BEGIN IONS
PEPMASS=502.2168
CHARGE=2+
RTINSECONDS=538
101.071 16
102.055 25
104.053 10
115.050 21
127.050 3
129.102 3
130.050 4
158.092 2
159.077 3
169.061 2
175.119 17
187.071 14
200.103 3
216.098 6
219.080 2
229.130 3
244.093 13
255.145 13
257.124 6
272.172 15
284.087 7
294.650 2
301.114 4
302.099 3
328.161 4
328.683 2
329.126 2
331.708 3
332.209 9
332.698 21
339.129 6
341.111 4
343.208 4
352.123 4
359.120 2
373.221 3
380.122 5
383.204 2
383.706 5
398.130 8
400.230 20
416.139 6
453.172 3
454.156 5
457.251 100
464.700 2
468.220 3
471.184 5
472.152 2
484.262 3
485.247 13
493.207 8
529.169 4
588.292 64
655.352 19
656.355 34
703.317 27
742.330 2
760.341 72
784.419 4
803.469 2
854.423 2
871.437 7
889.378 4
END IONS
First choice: GGEGDMGGAPR - secure, 99%
Modifications: none
Precursor mass error: +0.2 ppm
Backbone bonds with an ion: 9 of 10
From protein: Single-stranded DNA-binding protein (Amuc_1863, B2UN66)
Measured neutral mass: 1002.419 Da
Stretches of unproven order: none
Ion assignments: y5 at 457.25; y8 at 760.34; y6 at 588.29; y7 at 703.32; immonium E at 102.06; b2 at 115.05; y4 at 400.23; y1 at 175.12; y2 at 272.17; int. GE at 187.07; b3 at 244.09; y2-NH3 at 255.15; immonium M at 104.05; prec-H2O^2+ at 493.21; b5-H2O at 398.13; int. EGD-H2O at 284.09; b5 at 416.14; a3 at 216.10; y9 at 889.38; b6-H2O at 529.17; y3 at 343.21; b4 at 301.11; int. EGD at 302.10; y5^2+ at 229.13; int. GE-CO at 159.08; int. GEGD at 359.12; int. GE-H2O at 169.06; y8-H2O at 742.33; y4-NH3 at 383.20; y1-NH3 at 158.09; y10-H2O^2+ at 464.70; y6^2+ at 294.65

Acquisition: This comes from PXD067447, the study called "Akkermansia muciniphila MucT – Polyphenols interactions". The biological material was derived from Akkermansia muciniphila ATCC BAA-835. Recorded for this sample: strain: MucT (ATCC BAA-835); material: cells; medium: basal medium; treatment: vehicle control; time: 21 h. Peptides were generated by digestion with trypsin. Mass spectrometer: Orbitrap Exploris 480. Fragmentation method: HCD.